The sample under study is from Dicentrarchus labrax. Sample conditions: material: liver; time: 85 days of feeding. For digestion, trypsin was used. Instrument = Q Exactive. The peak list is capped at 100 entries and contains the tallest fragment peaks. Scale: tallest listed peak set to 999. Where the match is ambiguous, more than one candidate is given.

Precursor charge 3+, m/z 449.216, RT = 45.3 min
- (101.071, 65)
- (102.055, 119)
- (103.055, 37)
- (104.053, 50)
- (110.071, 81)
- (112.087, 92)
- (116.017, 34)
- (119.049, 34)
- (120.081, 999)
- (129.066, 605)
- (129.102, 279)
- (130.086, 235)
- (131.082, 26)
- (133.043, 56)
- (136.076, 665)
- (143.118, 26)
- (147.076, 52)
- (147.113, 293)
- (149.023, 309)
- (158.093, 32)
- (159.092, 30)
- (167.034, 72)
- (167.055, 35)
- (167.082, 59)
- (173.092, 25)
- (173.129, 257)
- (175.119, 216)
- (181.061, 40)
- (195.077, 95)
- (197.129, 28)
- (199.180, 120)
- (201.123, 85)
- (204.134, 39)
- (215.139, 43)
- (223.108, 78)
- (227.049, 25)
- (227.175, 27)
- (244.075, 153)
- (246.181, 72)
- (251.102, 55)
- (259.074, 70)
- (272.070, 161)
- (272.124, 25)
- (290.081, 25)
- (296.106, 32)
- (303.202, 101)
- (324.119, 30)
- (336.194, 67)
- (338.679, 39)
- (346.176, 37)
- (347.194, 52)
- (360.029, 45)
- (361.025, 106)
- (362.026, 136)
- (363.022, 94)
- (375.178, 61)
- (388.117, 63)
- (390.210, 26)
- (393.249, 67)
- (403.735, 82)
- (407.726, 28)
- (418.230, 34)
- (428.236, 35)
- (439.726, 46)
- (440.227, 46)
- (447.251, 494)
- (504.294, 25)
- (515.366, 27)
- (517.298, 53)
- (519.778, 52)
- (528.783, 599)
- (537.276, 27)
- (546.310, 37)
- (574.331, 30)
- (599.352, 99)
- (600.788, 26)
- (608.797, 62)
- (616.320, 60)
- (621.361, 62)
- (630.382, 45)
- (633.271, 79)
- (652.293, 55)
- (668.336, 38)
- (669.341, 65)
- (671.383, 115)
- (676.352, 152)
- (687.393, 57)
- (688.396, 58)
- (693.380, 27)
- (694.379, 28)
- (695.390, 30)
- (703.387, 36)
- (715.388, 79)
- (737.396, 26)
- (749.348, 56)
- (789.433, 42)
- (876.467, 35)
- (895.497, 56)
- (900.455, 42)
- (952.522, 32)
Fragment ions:
* 102.06 = a1
* 112.09 = imm(R-NH3)
* 120.08 = imm(F)
* 133.04 = imm(C(cam))
* 136.08 = imm(Y)
* 158.09 = y1-NH3
* 175.12 = y1
* 272.07 = b2-H2O
* 290.08 = b2
* 338.68 = y5-NH3++
* 347.19 = y5++
* 403.74 = y6++
* 428.24 = y3-NH3
* 447.25 = y7++
* 519.78 = y8-H2O++
* 528.78 = y8++
* 546.31 = y4
* 608.80 = y9++
* 676.35 = y5-NH3
* 693.38 = y5
* 789.43 = y6-NH3
* 876.47 = y7-NH3
Assignment: EC(cam)YSLFTNRR
Match probability: 0.99
Calculated monoisotopic mass: 1344.6245 Da
Cleavages seen: 7 of 9
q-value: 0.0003
Residues whose order the peaks leave open: T7-R9